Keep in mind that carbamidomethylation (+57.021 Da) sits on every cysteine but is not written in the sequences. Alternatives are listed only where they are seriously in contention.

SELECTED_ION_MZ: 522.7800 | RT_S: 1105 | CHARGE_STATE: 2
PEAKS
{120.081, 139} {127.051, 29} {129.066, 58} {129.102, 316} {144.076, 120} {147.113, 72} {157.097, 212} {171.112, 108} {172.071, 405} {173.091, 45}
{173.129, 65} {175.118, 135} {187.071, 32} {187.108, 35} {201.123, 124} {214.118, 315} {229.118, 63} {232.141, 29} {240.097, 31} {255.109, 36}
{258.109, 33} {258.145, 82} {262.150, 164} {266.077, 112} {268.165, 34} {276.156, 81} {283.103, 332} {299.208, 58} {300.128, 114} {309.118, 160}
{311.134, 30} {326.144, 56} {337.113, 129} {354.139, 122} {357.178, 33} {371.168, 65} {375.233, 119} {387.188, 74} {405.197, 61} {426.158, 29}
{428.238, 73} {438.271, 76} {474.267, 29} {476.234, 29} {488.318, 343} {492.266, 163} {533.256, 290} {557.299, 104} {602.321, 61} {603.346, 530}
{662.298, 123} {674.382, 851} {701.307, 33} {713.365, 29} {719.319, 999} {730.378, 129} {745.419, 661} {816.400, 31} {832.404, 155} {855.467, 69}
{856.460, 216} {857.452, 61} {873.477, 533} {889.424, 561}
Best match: [+43.0058]-QQAADLISR (good, 90%)
Mods: carbamylation on the N-terminus; Elemental formula: C42H73N15O16; Calculated mass: 1043.5360 Da; Precursor mass error: +9.1 ppm; Bonds covered: 8 of 8; Protein: Splicing factor 3B subunit 1 (SF3B1, O75533); Location: 949-957; Organism: Homo sapiens; Stretches of unproven order: none
Peak identities: 674.382 y6, 745.419 y7, 873.477 y8, 603.346 y5, 172.071 b1, 488.318 y4, 283.103 b2-NH3, 262.150 y2, 175.118 y1, 201.123 internal IS, 354.139 b3-NH3, 144.076 a1, 375.233 y3, 300.128 b2, 428.238 y8-H2O^2, 855.467 y8-H2O, 173.129 internal IS-CO, 371.168 b3, 229.118 internal DL, 258.109 internal AAD, 187.071 internal AD

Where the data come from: The sample was sourced from Homo sapiens. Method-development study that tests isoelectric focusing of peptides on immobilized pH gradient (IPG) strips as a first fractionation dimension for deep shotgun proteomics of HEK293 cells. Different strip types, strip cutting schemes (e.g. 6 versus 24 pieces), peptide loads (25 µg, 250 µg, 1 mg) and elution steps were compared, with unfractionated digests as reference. The sample: run type: fraction series; strain: HEK293; material: cells; fraction: 03. Digestion was done with trypsin. The fragmentation method was HCD.